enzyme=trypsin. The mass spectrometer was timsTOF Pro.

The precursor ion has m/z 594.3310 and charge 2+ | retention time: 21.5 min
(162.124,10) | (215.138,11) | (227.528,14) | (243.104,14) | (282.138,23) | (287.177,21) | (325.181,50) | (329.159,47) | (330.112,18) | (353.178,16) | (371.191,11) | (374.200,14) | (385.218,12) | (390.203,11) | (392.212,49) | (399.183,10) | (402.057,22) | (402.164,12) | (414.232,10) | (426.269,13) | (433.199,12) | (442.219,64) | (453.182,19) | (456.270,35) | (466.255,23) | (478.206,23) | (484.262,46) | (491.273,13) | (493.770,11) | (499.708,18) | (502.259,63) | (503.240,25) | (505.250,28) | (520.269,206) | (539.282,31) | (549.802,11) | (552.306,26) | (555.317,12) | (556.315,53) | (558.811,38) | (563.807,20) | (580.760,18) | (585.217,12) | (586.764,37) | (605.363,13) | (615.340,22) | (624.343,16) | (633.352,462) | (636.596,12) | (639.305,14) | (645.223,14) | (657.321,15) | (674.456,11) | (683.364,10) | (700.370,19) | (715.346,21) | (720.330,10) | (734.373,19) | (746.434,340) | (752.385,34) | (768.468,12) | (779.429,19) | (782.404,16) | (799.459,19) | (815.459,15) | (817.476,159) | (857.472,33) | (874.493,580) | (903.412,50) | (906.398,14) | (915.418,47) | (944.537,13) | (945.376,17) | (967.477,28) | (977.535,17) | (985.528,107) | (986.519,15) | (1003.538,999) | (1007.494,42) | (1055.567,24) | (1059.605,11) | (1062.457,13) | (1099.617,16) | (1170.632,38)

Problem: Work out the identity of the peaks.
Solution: 392.21 -> y(4), 520.27 -> y(5), 633.35 -> y(6), 746.43 -> y(7), 817.48 -> y(8), 874.49 -> y(9), 1003.54 -> y(10), 558.81 -> y(11)++, 371.19 -> b(4), 555.32 -> b(6), 374.20 -> y(4)-H2O, 502.26 -> y(5)-H2O, 503.24 -> y(5)-NH3, 615.34 -> y(6)-H2O, 799.46 -> y(8)-H2O, 857.47 -> y(9)-NH3, 985.53 -> y(10)-H2O, 986.52 -> y(10)-NH3, 549.80 -> y(11)-H2O++, 353.18 -> b(4)-H2O, 779.43 -> b(8)-NH3, 426.27 -> internal AILQ

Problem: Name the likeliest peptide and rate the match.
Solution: AIEGAILQSASK
Confidence in the match: 0.99

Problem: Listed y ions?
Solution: y4, y5, y6, y7, y8, y9, y10 and y11.

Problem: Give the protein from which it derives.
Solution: Nucleoporin NUP49/NSP49 (PDIGIT_LOCUS15287, A0A9W4UUH6), residues 400 to 411.

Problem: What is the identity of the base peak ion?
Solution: Ion: y(10). m/z: 1003.538. Corresponds to the last 10 residues (EGAILQSASK), charge 1+.

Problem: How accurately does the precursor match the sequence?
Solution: By calculation the m/z is 594.3352, which means an error of -7.0 ppm.